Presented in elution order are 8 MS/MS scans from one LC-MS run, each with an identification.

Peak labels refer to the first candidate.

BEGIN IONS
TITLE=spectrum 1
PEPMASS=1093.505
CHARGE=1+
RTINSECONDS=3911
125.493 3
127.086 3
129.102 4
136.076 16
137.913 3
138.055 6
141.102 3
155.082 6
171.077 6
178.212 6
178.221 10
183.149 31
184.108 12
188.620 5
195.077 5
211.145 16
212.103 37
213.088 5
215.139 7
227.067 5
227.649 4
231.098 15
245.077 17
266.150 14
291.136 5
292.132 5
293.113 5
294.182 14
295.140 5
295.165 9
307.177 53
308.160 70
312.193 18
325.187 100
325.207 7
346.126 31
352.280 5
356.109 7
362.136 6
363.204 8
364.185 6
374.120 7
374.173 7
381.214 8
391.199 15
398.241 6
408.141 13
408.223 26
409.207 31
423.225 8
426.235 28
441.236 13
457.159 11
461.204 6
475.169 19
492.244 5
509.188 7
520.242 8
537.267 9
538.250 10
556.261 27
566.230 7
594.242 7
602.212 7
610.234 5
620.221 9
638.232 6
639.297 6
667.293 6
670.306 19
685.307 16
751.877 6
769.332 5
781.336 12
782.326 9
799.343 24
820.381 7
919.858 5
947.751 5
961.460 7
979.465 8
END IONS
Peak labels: 325.19 [b3], 212.10 [b2], 409.21 [b4-NH3], 346.13 [int(TED)], 426.24 [b4], 556.26 [int(PITED)], 408.22 [b4-H2O], 799.34 [b7], 475.17 [int(TEDE)], 670.31 [b6], 312.19 [int(PIT)], 136.08 [Y immonium], 685.31 [int(PITEDE)], 294.18 [int(PIT-H2O)], 408.14 [int(DEY)], 441.24 [int(PITE)], 781.34 [b7-H2O], 184.11 [a2], 538.25 [b5-NH3], 537.27 [b5-H2O], 782.33 [b7-NH3], 295.17 [y2], 979.47 [y8], 374.12 [int(EDE)], 356.11 [int(EDE-H2O)], 961.46 [y8-H2O], 398.24 [a4], 769.33 [y6]
Rank 1: NPITEDEYL
Certainty: 99%
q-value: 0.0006 | Species: Homo sapiens | Observed mass: 1092.498 Da

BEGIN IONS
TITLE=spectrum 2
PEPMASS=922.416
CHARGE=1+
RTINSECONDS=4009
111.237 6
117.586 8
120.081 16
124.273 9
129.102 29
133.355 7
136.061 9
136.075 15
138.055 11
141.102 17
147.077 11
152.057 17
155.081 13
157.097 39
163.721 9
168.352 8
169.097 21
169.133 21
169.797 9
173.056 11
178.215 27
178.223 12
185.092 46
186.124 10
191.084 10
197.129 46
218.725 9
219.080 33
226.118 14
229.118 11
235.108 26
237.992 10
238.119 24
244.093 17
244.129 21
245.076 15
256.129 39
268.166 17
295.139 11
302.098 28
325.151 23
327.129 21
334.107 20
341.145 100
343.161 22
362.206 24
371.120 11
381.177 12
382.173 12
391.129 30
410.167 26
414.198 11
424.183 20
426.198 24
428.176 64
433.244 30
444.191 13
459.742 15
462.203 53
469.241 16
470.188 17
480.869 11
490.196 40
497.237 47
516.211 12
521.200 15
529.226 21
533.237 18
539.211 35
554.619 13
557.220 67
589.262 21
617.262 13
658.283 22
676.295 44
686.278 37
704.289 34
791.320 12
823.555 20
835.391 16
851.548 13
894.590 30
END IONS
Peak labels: 341.15 [int(PAGD)], 557.22 [b6], 428.18 [b5], 185.09 [b2], 676.30 [a7], 256.13 [b3], 157.10 [a2], 686.28 [b7-H2O], 539.21 [b6-H2O], 704.29 [b7], 302.10 [int(GDE)], 410.17 [b5-H2O], 529.23 [a6], 244.09 [int(AGD)], 470.19 [int(PAGDE)], 120.08 [F immonium], 835.39 [y8], 226.12 [int(PAG)], 791.32 [b8], 295.14 [b4-H2O]
Rank 1: SPAGDEFSL
Certainty: 99%
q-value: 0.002 | Species: Homo sapiens | Observed mass: 921.409 Da

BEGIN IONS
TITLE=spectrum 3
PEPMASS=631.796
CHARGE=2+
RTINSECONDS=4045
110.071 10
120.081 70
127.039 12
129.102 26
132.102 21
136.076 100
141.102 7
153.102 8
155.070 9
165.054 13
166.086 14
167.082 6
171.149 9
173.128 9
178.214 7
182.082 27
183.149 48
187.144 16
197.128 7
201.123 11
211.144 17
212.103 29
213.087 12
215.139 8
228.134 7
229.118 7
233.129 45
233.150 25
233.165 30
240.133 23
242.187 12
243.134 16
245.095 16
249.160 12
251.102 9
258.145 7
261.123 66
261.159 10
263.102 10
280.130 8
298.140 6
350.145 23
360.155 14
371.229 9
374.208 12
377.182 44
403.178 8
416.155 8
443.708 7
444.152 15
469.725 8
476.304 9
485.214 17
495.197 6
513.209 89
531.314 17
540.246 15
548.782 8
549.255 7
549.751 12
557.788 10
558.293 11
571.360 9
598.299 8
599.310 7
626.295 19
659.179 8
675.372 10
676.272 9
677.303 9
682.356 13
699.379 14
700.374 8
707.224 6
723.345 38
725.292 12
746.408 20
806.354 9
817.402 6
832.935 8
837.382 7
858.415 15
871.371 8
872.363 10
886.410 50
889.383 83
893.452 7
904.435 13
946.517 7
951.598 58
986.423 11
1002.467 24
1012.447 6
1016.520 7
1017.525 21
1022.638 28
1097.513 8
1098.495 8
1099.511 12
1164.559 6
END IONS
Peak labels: 136.08 [Y immonium], 513.21 [int(PDHY)], 889.38 [y7], 120.08 [F immonium], 261.12 [b2], 886.41 [b7], 233.13 [a2], 377.18 [y3], 723.35 [b6], 1002.47 [y8], 350.15 [int(PDH)], 858.42 [a7], 540.25 [y4], 360.16 [y3-NH3], 166.09 [y1], 1099.51 [y9], 374.21 [b3], 263.10 [y2-NH3], 872.36 [y7-NH3], 110.07 [H immonium], 677.30 [y5], 871.37 [y7-H2O], 1097.51 [b9], 280.13 [y2], 416.16 [int(DHY)], 443.71 [b7++], 549.26 [b9++]
Rank 1: YPIPDHYPNF
Certainty: 99%
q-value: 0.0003 | Species: Homo sapiens | Observed mass: 1261.577 Da

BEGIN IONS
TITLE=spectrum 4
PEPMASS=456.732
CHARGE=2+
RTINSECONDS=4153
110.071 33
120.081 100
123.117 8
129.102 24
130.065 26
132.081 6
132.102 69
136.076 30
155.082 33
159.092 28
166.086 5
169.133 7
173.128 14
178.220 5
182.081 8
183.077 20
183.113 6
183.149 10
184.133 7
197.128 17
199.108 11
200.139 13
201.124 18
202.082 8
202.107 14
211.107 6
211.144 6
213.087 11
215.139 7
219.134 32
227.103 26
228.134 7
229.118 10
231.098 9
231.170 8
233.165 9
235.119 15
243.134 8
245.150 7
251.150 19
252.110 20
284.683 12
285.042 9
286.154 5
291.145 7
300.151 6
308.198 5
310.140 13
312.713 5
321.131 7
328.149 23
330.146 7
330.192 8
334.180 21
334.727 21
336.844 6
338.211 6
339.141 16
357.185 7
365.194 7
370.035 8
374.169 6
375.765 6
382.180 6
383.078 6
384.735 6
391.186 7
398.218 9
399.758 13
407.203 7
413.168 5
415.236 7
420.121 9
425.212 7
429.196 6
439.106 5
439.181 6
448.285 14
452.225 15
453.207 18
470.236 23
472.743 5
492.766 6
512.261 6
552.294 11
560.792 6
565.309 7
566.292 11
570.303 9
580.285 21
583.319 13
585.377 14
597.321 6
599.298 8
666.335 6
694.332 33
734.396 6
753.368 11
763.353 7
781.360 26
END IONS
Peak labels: 120.08 [F immonium], 132.10 [y1], 110.07 [H immonium], 155.08 [a2], 694.33 [b6], 219.13 [y2], 781.36 [b7], 470.24 [y4], 580.29 [b5], 183.08 [b2], 201.12 [y2-H2O], 453.21 [y4-NH3], 339.14 [int(HNS)], 452.23 [y4-H2O], 583.32 [y5], 566.29 [y5-NH3], 552.29 [a5], 753.37 [a7], 398.22 [int(FIH)], 357.19 [y6-NH3++], 565.31 [y5-H2O], 321.13 [int(HNS-H2O)], 330.15 [b3], 763.35 [b7-H2O], 391.19 [b7++], 365.19 [int(IHN)], 666.34 [a6], 382.18 [b7-H2O++], 512.26 [int(FIHN)]
Rank 1: [Gln->pyro-Glu]-QAFIHNSL
Certainty: 99%
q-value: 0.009 | Species: Homo sapiens | Observed mass: 911.449 Da

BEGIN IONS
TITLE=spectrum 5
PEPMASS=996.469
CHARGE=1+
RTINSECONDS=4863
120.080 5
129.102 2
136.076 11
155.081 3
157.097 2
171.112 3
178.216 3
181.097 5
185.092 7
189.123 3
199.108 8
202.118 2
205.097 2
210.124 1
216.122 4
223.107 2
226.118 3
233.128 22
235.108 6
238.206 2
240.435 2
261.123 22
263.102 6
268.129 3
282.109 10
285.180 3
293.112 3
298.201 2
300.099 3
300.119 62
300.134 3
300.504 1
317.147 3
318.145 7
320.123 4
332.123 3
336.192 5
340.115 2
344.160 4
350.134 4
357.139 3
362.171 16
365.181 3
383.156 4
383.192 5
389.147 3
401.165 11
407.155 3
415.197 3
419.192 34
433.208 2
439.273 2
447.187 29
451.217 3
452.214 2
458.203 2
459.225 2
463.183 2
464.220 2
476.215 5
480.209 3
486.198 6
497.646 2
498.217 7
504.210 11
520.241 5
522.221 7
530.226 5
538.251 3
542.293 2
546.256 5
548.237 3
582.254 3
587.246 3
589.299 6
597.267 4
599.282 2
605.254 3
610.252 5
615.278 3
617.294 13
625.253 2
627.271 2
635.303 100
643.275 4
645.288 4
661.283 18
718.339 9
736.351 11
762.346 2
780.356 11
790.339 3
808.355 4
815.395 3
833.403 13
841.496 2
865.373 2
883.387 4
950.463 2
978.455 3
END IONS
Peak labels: 635.30 [y6], 300.12 [int(PSD)], 447.19 [int(PSDF)], 233.13 [a2], 261.12 [b2], 661.28 [b6], 362.17 [b3], 617.29 [y6-H2O], 833.40 [y8], 736.35 [y7], 136.08 [Y immonium], 780.36 [a7], 504.21 [int(PSDFG)], 401.17 [int(TPSD)], 282.11 [int(PSD-H2O)], 718.34 [y7-H2O], 199.11 [int(PT)], 498.22 [int(PTPSD)], 185.09 [int(PS)], 263.10 [int(DF)], 235.11 [int(DF-CO)], 120.08 [F immonium], 520.24 [y5-H2O], 336.19 [y3], 383.19 [int(PTPS)], 546.26 [b5], 181.10 [int(PT-H2O)], 645.29 [int(PTPSDF)], 643.28 [b6-H2O], 320.12 [int(DFG)], 808.36 [b7], 350.13 [int(SDF)], 407.16 [int(SDFG)], 189.12 [y2], 332.12 [int(SDF-H2O)], 815.40 [y8-H2O], 171.11 [y2-H2O], 978.46 [p-H2O], 451.22 [y4], 538.25 [y5], 790.34 [b7-H2O], 865.37 [b8], 433.21 [y4-H2O], 157.10 [int(PS-CO)], 205.10 [int(FG)], 459.23 [b4]
Rank 1: YPTPSDFGL
Certainty: 99%
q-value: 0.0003 | Species: Homo sapiens | Observed mass: 995.462 Da

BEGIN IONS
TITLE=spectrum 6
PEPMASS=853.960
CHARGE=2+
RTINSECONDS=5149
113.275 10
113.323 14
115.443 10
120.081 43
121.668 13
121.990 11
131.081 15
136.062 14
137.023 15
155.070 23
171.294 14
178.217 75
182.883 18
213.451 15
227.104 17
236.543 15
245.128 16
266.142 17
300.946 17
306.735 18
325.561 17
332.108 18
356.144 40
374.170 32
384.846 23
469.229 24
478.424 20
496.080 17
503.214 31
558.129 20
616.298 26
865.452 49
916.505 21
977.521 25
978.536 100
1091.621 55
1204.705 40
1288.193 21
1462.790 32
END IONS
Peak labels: 978.54 [y9], 1091.62 [y10], 865.45 [y8], 120.08 [F immonium], 1204.71 [y11], 356.14 [int(PEE)], 1462.79 [y13], 374.17 [b3], 503.21 [b4], 616.30 [b5], 469.23 [int(PEEL)], 227.10 [int(PE)], 245.13 [b2]
Rank 1: FPEELIIGRTINGTF
Certainty: 90%
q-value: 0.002 | Species: Homo sapiens | Observed mass: 1705.905 Da

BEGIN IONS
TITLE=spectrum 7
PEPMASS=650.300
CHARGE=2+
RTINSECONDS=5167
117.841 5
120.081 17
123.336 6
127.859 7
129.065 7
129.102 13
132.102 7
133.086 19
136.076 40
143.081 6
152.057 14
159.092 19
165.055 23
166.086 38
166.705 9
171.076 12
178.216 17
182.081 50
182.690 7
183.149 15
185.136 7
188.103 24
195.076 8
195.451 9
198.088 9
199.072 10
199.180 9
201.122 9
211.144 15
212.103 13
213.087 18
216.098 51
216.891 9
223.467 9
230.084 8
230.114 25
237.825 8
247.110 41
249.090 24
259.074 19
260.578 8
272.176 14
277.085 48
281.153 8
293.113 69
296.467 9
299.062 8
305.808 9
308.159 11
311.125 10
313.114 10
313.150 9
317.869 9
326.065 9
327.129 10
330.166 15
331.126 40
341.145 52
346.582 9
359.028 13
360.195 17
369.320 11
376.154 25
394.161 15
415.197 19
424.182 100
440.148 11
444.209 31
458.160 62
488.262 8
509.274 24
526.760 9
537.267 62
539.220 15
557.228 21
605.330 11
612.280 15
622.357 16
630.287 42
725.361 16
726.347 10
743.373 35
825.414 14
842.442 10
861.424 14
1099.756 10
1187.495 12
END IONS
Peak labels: 293.11 [y2-H2O], 458.16 [y3], 216.10 [b2], 182.08 [y1], 630.29 [b5], 331.13 [b3], 136.08 [Y immonium], 743.37 [b6], 444.21 [b4], 376.15 [int(VM[Oxidation]E)], 188.10 [a2], 557.23 [y4], 415.20 [int(DLW)], 159.09 [W immonium], 360.20 [int(IVM[Oxidation])], 725.36 [b6-H2O], 330.17 [int(TDL)], 539.22 [y4-H2O], 612.28 [b5-H2O], 394.16 [y3-CH4SO], 825.41 [b7-NH3], 440.15 [y3-H2O], 199.07 [b2-NH3], 726.35 [b6-NH3], 311.13 [y2], 842.44 [b7], 313.11 [b3-H2O], 198.09 [b2-H2O]
Rank 1: NTDLWIVM[Oxidation]EY
Certainty: 99%
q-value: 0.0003 | Observed mass: 1298.585 Da

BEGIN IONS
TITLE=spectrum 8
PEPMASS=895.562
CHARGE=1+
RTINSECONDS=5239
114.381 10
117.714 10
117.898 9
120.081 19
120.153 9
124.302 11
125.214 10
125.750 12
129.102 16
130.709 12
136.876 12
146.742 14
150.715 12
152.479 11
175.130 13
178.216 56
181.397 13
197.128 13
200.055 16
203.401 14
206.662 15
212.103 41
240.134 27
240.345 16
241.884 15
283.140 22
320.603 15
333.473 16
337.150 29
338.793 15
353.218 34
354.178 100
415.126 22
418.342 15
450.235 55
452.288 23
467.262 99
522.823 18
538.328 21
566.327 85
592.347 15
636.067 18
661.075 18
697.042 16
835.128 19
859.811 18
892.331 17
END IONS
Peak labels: 354.18 [b4], 467.26 [b5], 566.33 [b6], 450.24 [b5-NH3], 212.10 [b2], 353.22 [int(PAAL)], 337.15 [b4-NH3], 240.13 [int(PAA)], 452.29 [int(PAALV)], 283.14 [b3]
Rank 1: NPAALVVVL
Certainty: 99%
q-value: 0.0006 | Species: Homo sapiens | Observed mass: 894.555 Da

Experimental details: The sample originates from Homo sapiens. The sample: extract: HLA-I bound peptides (immunoprecipitation). The samples were not digested with a protease. Spectra from Orbitrap Fusion Lumos, fragmentation method HCD.